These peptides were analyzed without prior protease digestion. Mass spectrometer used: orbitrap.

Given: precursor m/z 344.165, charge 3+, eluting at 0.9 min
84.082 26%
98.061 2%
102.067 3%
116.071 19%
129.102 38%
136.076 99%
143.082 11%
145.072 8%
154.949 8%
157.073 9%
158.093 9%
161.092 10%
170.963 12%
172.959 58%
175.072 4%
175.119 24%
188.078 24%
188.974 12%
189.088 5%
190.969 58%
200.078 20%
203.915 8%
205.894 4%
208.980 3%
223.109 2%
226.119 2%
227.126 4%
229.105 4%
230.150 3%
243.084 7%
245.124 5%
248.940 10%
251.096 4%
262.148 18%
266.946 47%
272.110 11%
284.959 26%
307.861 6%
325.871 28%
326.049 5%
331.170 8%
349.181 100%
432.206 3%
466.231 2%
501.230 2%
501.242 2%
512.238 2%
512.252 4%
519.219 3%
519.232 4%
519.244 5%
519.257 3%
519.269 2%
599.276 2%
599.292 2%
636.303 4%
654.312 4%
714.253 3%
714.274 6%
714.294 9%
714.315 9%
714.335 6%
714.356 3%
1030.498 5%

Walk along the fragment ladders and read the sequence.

The precursor appears at m/z 344.165 with charge 3+; its neutral mass is 1029.473 Da.

The y series goes from the C-terminus, and its starting value is water plus a proton (19.018):
y1 175.119: +156.101 = R
y2 262.148: +87.029 = S
y3 349.181: +87.033 = S
y4 512.252: +163.071 = Y
y5 599.276: +87.024 = S
y6 714.315: +115.039 = D
Intact peptide (MH+) less the final y ion: 316.17 = a gap, not read here

b-ion series, N-terminus onward, starting at 1.007 (a proton):
b2 189.088: +188.081 = a gap that may be G + M, or S + T (this step gives no order)
b4 432.206: +243.118 = a gap that may be D + K, or G + W, or R + S (this step gives no order)
b5 519.244: +87.038 = S

Given the precursor mass, the b ion at 189.088 and the y ion at 714.315 break bonds that are 128.08 apart: K

What the steps support is [gap 188.081]KDSYSSR; they leave the rest open.

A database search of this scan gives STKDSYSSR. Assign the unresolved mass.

- ST: calculated 188.080, observed 188.081
The whole peptide comes to 1029.473 Da, against 1029.473 measured.

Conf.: 99%
Explained peaks:
mz,ion
84.082,imm K-NH3
136.076,imm Y
158.093,y1-NH3
161.092,a2
175.119,y1
189.088,b2
245.124,y2-NH3
262.148,y2
331.170,y3-H2O
349.181,y3
432.206,b4
501.230,b5-H2O
512.252,y4
519.244,b5
599.276,y5
714.315,y6